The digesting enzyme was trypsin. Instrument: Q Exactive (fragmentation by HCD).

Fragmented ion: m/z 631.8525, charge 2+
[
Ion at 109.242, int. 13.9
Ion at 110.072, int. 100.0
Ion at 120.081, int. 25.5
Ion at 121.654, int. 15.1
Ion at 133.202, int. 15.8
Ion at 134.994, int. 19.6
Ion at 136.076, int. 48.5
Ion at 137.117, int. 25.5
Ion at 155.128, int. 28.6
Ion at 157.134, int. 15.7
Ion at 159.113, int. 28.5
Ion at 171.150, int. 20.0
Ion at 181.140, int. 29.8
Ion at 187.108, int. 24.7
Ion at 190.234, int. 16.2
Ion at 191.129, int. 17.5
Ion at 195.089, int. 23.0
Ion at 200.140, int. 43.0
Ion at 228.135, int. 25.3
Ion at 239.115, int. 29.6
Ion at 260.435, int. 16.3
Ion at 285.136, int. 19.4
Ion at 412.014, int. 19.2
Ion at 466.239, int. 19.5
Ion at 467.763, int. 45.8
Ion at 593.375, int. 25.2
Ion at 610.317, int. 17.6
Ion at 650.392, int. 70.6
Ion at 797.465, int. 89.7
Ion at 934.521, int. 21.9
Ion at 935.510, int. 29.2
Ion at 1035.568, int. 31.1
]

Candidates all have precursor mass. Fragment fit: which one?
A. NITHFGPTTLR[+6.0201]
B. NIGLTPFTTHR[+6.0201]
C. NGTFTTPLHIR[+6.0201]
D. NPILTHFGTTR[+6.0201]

Choose A, NITHFGPTTLR[+6.0201].

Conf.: 99%
Assigned peaks:
- 110.072: H immonium
- 120.081: F immonium
- 181.140: y1
- 200.140: a2
- 228.135: b2
- 239.115: internal-TH
- 285.136: internal-HF
- 466.239: b4
- 467.763: y8++
- 593.375: y5
- 650.392: y6
- 797.465: y7
- 934.521: y8
- 1035.568: y9